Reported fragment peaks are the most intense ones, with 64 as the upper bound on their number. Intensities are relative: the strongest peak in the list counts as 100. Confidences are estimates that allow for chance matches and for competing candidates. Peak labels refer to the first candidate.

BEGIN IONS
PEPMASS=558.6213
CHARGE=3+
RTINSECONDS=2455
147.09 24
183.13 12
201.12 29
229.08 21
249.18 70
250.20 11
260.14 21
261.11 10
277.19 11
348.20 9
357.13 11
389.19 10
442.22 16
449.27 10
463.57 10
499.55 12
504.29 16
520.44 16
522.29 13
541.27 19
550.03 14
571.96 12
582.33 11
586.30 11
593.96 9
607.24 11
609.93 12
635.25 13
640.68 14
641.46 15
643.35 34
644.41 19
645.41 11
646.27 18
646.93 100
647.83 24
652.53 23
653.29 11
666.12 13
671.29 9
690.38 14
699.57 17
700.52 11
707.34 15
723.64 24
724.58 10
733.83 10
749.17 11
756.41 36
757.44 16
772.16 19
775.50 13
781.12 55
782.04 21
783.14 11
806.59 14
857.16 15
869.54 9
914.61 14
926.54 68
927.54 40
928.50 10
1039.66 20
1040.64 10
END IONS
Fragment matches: y1 +K 147.09 | y4 +GSG 348.20 | y5 +T 449.27 | y6 +H 586.30 | y7 +G 643.35 | y8 +I 756.41 | y9 +I 869.54 | y10 +G 926.54 | y11 +I 1039.66 | y11^2+ 520.44 | y12^2+ +F 593.96 | y14^2+ +GS 666.12 | y15^2+ +D 723.64 | y16^2+ +D 781.12 | b2 +ID 229.08 | b6 635.25 | a2 201.12 | a6 607.24 | y7 iso1 644.41 | y8 iso1 757.44 | y10 iso1 927.54 | y11 iso1 1040.64
Possible sequences:
  IDDGSFIGIIGHTGSGK - very strong
Modified residues: none | Formula: C73H116N20O25 | Monoisotopic mass: 1672.8420 Da | Explained intensity: 41% | Cleavages seen: 13 of 16 | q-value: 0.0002 | Protein match: Energy-coupling factor transporter ATP-binding protein EcfA2 (Ccel_0791, B8I812) | Protein positions: 30-46 | Taxon: Ruminiclostridium cellulolyticum | Precursor neutral mass: 1672.842 Da

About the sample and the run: A four-species synthetic wetland community (cellulolytic fermenter, sulfate reducer, hydrogenotrophic and acetoclastic methanogens) was grown on cellulose for 7 days, with or without daily sulfate addition, to study cross-feeding and the response to sulfate intrusion. Conditions of this sample: organism: Ruminiclostridium cellulolyticum + Desulfovibrio vulgaris + Methanospirillum hungatei + Methanosaeta concilii; strain: H10 + Hildenborough + JF-1 + GP6; material: cells (quad-culture cell pellet); medium: modified VM medium with 10 g/L cellulose. The digest was prepared with trypsin. Fragmentation was carried out by HCD, with LTQ Orbitrap Elite as the instrument. MS2 resolution: low (0.5 m/z tolerance).